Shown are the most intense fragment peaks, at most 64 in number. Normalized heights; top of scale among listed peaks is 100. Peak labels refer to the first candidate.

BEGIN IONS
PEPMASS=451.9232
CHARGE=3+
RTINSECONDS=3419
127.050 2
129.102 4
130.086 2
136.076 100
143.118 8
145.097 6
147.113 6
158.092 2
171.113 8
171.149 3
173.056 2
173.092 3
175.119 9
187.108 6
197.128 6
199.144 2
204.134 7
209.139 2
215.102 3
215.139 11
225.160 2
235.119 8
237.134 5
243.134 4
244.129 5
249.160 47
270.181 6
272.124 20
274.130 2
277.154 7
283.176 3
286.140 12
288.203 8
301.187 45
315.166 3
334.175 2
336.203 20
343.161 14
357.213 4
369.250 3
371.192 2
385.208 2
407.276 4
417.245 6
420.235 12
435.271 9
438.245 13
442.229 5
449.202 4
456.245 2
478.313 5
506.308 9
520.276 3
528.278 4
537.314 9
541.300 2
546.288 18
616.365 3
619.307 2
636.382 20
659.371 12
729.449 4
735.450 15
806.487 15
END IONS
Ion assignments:
129.10 y1-18
130.09 y1-17
136.08 Y immonium
143.12 int. LG-28
147.11 y1
171.11 int. LG
171.15 int. VV-28
173.06 int. GD
187.11 y2-17
199.14 int. VV
204.13 y2
209.14 int. VH-28
215.10 int. DV
235.12 int. HP
237.13 int. VH
249.16 a2
270.18 int. VAV
272.12 int. GDV
277.15 b2
283.18 y3-18
286.14 int. LGD
301.19 y3
334.18 b3
336.20 int. VVH
343.16 int. GDVA
369.25 int. VAVV
385.21 int. LGDV
420.24 y4-18
435.27 int. VVVH
438.25 y4
449.20 b4
537.31 y5
619.31 b6
636.38 y6
735.45 y7
806.49 y8
Candidate peptides: {"YLGDVAVVVHPGK": "99%"}
Chemical formula: C63H100N16O17 | Precursor mass error: +1.9 ppm | Intensity explained: 76% | Cleavages seen: 11 of 12

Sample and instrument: The sample was obtained from Homo sapiens. Sample details: clinical group: histologically normal; time: fetal; material: brain; extract: basic reversed-phase peptide fractionation; method: basic reversed-phase fractionation, LTQ Orbitrap Elite; fraction: 18. Method used for fragmentation: HCD.